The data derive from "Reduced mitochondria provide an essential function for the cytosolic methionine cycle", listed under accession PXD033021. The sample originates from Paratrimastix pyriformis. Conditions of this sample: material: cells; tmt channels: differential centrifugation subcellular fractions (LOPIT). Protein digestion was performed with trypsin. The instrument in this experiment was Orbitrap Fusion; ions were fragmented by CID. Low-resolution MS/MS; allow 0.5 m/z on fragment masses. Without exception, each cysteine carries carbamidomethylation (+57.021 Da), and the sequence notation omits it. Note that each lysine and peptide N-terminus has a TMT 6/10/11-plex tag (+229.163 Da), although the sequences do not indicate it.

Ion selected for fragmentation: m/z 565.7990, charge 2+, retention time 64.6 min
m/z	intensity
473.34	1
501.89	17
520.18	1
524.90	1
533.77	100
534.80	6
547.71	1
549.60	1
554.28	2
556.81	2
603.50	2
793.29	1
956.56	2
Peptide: M[Oxidation]VSM[Oxidation]FVR
Match confidence: low
Measured neutral mass: 1129.583 Da
Fragment annotation: {"p-H2O^2": 556.81, "b6": 956.56}